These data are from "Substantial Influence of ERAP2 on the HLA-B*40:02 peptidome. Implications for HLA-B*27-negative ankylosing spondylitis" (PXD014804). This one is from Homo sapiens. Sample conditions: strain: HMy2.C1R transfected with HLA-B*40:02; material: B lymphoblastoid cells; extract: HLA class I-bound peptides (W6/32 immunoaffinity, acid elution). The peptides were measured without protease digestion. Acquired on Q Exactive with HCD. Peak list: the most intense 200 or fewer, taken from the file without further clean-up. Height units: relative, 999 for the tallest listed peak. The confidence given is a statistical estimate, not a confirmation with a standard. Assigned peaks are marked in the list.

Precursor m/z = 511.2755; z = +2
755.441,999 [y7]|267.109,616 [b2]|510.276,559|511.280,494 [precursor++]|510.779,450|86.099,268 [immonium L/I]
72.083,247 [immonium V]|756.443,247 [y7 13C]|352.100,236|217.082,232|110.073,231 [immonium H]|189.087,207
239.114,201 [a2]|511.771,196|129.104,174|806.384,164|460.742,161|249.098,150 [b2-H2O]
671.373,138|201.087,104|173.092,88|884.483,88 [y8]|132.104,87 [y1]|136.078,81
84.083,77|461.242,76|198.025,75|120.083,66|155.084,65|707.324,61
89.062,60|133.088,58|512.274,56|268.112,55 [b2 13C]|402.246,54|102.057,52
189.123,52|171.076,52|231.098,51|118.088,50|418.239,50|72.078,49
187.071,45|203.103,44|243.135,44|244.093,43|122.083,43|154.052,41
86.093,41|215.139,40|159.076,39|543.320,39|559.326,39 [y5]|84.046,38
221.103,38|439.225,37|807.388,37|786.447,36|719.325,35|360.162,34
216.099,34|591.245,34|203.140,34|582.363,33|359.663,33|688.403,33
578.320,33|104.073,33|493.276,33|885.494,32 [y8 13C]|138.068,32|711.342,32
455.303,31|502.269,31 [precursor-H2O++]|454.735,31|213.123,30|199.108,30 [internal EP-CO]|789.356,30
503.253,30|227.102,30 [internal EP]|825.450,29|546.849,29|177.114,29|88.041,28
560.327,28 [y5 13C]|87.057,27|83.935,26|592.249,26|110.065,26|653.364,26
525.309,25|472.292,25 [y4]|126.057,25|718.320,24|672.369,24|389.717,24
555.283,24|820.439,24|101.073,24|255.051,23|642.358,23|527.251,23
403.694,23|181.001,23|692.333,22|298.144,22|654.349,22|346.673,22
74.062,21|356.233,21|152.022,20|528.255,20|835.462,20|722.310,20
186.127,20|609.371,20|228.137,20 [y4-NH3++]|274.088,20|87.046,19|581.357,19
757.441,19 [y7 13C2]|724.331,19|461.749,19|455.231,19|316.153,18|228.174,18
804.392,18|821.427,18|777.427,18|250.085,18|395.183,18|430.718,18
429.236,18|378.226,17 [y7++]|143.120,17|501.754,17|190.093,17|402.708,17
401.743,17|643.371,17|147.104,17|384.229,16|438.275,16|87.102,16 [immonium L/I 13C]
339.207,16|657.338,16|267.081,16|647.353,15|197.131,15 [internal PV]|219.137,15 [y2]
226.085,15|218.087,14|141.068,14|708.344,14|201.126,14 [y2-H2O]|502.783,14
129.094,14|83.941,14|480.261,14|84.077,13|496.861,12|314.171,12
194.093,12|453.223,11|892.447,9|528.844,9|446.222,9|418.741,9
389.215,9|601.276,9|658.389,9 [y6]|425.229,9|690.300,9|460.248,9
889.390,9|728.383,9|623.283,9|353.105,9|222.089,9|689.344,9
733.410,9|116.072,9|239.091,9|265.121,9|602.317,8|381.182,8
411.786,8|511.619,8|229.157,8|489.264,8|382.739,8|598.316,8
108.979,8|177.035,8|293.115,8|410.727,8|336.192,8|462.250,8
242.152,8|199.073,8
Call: HEPVSPRSL 95%
Mods: none; Calculated mass: 1020.5352 Da; Bond coverage: 7 of 8; From protein: WW domain-containing adapter protein with coiled-coil (WAC, Q9BTA9); Position in protein: 507-515; Protein's organism: Homo sapiens